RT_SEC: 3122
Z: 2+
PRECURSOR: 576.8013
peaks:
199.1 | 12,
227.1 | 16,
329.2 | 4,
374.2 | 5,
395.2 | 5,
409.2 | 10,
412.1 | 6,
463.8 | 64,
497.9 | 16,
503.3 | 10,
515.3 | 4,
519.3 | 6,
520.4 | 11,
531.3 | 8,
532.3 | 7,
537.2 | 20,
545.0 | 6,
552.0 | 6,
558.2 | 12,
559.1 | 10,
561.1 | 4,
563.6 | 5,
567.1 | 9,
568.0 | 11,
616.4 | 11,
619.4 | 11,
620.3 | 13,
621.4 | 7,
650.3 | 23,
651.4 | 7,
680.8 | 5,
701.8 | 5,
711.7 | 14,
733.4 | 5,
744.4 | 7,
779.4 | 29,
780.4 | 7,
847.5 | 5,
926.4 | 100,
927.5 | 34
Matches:
1. LLFELQM[Oxidation]DK: 99%
Calculated mass: 1151.5896 Da
Precursor error: -1.4 ppm
Matched intensity: 70%
Order not shown by the fragments: M7-K9
Matched peaks: 409.2 -> y3 +M[Oxidation]DK; 537.2 -> y4 +Q; 650.3 -> y5 +L; 779.4 -> y6 +E; 926.4 -> y7 +F; 463.8 -> y7²⁺; 520.4 -> y8²⁺ +L; 227.1 -> b2 +LL; 374.2 -> b3 +F; 503.3 -> b4 +E; 616.4 -> b5 +L; 744.4 -> b6 +Q; 519.3 -> y4-H2O; 199.1 -> a2; 568.0 -> precursor-H2O²⁺; 651.4 -> y5 iso1; 780.4 -> y6 iso1; 927.5 -> y7 iso1

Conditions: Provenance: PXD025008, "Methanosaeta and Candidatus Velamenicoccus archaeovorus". Experimental condition: run type: fraction series; organism: Methanosaeta and Candidatus Velamenicoccus archaeovorus (enrichment culture); material: cells; medium: methanogenic medium with limonene as carbon source; extract: 10 000 S pellet (10kS cells); fraction: gel slice 02. Proteins were subjected to digestion with trypsin. Fragmentation by CID; spectra measured on LTQ Orbitrap Velos. Fragment tolerance: 0.5 m/z.